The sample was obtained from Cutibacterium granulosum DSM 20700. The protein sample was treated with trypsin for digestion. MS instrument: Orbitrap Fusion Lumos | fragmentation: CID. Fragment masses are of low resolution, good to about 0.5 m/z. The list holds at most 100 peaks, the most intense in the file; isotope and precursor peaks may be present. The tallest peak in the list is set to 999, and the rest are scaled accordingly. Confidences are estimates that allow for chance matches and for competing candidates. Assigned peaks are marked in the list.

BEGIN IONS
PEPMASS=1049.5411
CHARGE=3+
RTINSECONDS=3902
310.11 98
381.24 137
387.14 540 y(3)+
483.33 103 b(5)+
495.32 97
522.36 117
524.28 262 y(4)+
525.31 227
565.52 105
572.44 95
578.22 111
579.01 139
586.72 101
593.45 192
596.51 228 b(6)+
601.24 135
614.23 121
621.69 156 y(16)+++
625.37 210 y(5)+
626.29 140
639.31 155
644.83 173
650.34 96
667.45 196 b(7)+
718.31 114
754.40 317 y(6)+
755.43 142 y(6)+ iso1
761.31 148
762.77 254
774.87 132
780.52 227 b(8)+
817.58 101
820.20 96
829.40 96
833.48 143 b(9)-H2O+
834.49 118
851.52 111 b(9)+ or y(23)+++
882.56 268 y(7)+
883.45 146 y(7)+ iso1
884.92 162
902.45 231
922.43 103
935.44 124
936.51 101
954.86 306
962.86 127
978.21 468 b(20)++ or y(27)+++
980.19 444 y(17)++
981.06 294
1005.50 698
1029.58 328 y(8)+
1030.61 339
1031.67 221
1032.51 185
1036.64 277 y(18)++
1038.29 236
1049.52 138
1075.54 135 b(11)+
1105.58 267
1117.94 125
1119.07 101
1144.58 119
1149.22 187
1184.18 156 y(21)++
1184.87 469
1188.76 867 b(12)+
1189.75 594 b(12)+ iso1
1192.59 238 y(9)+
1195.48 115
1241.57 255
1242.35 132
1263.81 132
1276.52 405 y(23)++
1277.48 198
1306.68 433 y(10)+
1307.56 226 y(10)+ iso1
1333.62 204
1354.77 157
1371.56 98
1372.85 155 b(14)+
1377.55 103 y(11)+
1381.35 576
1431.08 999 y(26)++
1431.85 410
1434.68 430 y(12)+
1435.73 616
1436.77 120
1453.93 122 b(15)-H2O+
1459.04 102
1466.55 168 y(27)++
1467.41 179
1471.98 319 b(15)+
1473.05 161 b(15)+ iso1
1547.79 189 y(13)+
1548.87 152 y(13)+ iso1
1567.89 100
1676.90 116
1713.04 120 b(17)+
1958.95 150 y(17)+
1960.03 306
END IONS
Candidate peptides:
1. SQAPVLAIASHIPSVQIGANYFQETHPDR, probability 99%
Backbone bonds with an ion: 22 of 28; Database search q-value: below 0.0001; Measured neutral mass: 3145.601 Da